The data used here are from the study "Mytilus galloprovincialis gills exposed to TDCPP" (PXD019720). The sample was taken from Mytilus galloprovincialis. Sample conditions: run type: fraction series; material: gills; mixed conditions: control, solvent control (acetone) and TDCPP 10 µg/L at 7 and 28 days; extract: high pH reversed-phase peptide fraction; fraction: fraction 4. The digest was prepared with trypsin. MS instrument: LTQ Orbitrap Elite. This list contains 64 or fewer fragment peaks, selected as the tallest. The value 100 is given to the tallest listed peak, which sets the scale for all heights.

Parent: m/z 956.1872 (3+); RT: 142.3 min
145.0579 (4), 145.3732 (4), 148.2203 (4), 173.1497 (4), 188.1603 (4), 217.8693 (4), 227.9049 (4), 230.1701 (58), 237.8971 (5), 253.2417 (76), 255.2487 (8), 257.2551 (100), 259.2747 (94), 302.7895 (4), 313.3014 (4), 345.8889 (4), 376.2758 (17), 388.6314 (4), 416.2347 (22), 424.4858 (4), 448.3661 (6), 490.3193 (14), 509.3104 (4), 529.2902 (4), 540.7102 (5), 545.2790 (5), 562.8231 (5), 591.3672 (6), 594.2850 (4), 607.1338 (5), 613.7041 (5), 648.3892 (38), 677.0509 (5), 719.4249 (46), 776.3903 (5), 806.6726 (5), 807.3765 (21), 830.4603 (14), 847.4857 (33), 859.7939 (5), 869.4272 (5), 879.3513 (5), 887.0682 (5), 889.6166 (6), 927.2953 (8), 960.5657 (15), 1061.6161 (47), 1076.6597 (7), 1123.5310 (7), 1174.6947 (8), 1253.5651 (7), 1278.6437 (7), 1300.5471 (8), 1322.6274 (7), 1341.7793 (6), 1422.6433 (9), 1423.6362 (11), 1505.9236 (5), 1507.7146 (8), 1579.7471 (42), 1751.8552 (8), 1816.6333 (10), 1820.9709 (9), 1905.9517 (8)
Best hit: (+229.16)-ADEFDK(+229.16)DGENIITLQAGTNK(+229.16) [99%]
Chemical formula: C116[13C]12H207N28[15N]3O42; Theoretical neutral mass: 2865.5329 Da; Explained intensity: 37%; Cleavages seen: 12 of 19; Protein match: Transgelin (MGAL_10B011673, A0A8B6E9J1); Protein positions: 244-263; Protein's organism: Mytilus galloprovincialis; Measured neutral mass: 2865.540 Da
Peak identities:
145.0579 4 unassigned
145.3732 4 unassigned
148.2203 4 unassigned
173.1497 4 unassigned
188.1603 4 unassigned
217.8693 4 unassigned
227.9049 4 unassigned
230.1701 58 cleaved tag
237.8971 5 unassigned
253.2417 76 unassigned
255.2487 8 unassigned
257.2551 100 unassigned
259.2747 94 unassigned
302.7895 4 unassigned
313.3014 4 unassigned
345.8889 4 unassigned
376.2758 17 y1
388.6314 4 unassigned
416.2347 22 b2
424.4858 4 unassigned
448.3661 6 unassigned
490.3193 14 y2
509.3104 4 unassigned
529.2902 4 unassigned
540.7102 5 unassigned
545.2790 5 b3
562.8231 5 unassigned
591.3672 6 y3
594.2850 4 unassigned
607.1338 5 unassigned
613.7041 5 unassigned
648.3892 38 y4
677.0509 5 unassigned
719.4249 46 y5
776.3903 5 unassigned
806.6726 5 unassigned
807.3765 21 b5
830.4603 14 y6-NH3
847.4857 33 y6
859.7939 5 unassigned
869.4272 5 unassigned
879.3513 5 unassigned
887.0682 5 unassigned
889.6166 6 unassigned
927.2953 8 unassigned
960.5657 15 y7
1061.6161 47 y8
1076.6597 7 unassigned
1123.5310 7 unassigned
1174.6947 8 y9
1253.5651 7 unassigned
1278.6437 7 unassigned
1300.5471 8 unassigned
1322.6274 7 unassigned
1341.7793 6 unassigned
1422.6433 9 unassigned
1423.6362 11 unassigned
1505.9236 5 unassigned
1507.7146 8 unassigned
1579.7471 42 unassigned
1751.8552 8 unassigned
1816.6333 10 unassigned
1820.9709 9 unassigned
1905.9517 8 unassigned